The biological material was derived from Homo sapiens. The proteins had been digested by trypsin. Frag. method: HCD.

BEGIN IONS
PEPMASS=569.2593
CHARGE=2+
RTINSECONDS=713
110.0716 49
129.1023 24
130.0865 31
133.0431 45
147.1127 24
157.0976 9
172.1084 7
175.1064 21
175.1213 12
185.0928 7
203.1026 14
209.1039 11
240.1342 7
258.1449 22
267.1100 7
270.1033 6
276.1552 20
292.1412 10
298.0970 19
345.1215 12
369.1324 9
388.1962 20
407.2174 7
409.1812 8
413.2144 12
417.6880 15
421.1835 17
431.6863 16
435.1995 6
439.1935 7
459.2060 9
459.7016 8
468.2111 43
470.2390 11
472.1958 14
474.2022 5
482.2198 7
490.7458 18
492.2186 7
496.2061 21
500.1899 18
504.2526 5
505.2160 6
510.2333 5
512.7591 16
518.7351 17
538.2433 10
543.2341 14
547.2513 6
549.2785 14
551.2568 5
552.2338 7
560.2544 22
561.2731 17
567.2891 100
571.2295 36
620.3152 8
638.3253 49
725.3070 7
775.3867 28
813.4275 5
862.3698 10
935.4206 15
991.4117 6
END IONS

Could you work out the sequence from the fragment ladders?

The precursor's neutral mass is 1136.504 Da, given m/z 569.2593 and charge 2+.

y ions read from the C-terminal end; the starting point is water plus a proton (19.018):
y1 147.1127: +128.0949 = K
y2 276.1552: +129.0425 = E
y3 413.2144: +137.0592 = H
y4 470.2390: +57.0246 = G
y5 567.2891: +97.0501 = P
y6 638.3253: +71.0362 = A
y7 775.3867: +137.0614 = H
y8 935.4206: +160.0339 = C(+57.02)
Whole peptide (MH+) minus the last y ion: 202.09 = a gap that could be A + M, or T + T

b ions: N-terminus first, starting mass one proton (1.007):
b2 203.1026: +202.0953 = a gap that could be A + M, or T + T
b4 500.1899: +297.0873 = a gap that could be C(+57.02) + H
b5 571.2295: +71.0396 = A
b7 725.3070: +154.0775 = a gap that could be G + P
b8 862.3698: +137.0628 = H
b9 991.4117: +129.0419 = E
Between the last b ion and the whole peptide (MH+ - H2O): 128.09 = K

Sequence with mass gaps: [gap 202.0953]C(+57.02)HAPGHEK.

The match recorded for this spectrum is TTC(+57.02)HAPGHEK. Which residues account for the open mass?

Gap 202.0953 -> TT (202.095)
Total: 1136.503 Da calculated, 1136.504 Da from the precursor.

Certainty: secure
Labelled peaks:
| m/z | ion |
|---|---|
| 147.1127 | y_1+ |
| 276.1552 | y_2+ |
| 413.2144 | y_3+ |
| 470.2390 | y_4+ |
| 567.2891 | y_5+ |
| 638.3253 | y_6+ |
| 775.3867 | y_7+ |
| 388.1962 | y_7++ |
| 935.4206 | y_8+ |
| 468.2111 | y_8++ |
| 518.7351 | y_9++ |
| 203.1026 | b_2+ |
| 500.1899 | b_4+ |
| 571.2295 | b_5+ |
| 725.3070 | b_7+ |
| 862.3698 | b_8+ |
| 431.6863 | b_8++ |
| 991.4117 | b_9+ |
| 496.2061 | b_9++ |
| 129.1023 | y_1-H2O+ |
| 130.0865 | y_1-NH3+ |
| 258.1449 | y_2-H2O+ |
| 549.2785 | y_5-H2O+ |
| 620.3152 | y_6-H2O+ |
| 459.2060 | y_8-H2O++ |
| 459.7016 | y_8-NH3++ |
| 185.0928 | b_2-H2O+ |
| 345.1215 | b_3-H2O+ |
| 175.1064 | a_2+ |
| 472.1958 | a_4+ |
| 543.2341 | a_5+ |
| 560.2544 | parent-H2O++ |
| 209.1039 | int HA |
| 267.1100 | int HE |
| 270.1033 | int C(+57.02)H-CO |
| 292.1412 | int PGH |
| 298.0970 | int C(+57.02)H |
| 369.1324 | int C(+57.02)HA |
| 421.1835 | int PGHE |
| 110.0716 | Imm-H |
| 133.0431 | Imm-C(cam) |